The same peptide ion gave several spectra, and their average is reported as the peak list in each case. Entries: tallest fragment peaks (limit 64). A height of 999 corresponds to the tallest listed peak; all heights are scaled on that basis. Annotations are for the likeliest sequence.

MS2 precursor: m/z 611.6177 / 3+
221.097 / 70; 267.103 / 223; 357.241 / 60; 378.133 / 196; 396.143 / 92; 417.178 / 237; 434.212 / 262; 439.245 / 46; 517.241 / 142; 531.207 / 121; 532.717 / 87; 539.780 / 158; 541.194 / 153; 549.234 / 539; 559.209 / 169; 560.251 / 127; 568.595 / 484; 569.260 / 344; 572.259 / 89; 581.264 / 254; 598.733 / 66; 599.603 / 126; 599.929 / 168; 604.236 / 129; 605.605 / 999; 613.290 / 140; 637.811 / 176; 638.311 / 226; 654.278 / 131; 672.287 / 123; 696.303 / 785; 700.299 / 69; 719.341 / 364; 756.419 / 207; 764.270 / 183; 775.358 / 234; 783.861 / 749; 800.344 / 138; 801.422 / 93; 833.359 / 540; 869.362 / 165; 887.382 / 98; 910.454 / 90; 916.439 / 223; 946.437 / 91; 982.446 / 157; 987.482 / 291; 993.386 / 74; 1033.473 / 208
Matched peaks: 605.605: prec-H2O+++, 696.303: y5+, 783.861: y12++, 833.359: y6+, 549.234: y4+, 568.595: y13+++, 719.341: y11++, 569.260: b9++, 434.212: y3+, 581.264: y9++, 417.178: y6++, 775.358: y12-NH3++, 638.311: y10++ iso1, 267.103: b2+, 1033.473: y8+, 378.133: b3-H2O+, 637.811: y10++, 559.209: b4+, 869.362: b7-H2O+, 982.446: b8-H2O+, 541.194: b4-H2O+, 517.241: y8++, 800.344: b6+, 654.278: b5-H2O+, 560.251: b9-H2O++, 672.287: b5+, 531.207: a4+, 887.382: b7+, 396.143: b3+, 946.437: y7+, 572.259: y9-H2O++, 700.299: b11++
First choice: EHEYLQSLHFN(+0.98)C(+57.02)VR [0.99]
Calculated monoisotopic mass: 1831.8312 Da
Residues whose order the peaks leave open: C12-R14

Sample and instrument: Species of origin: Zea mays. The technique used to fragment the peptides was CID.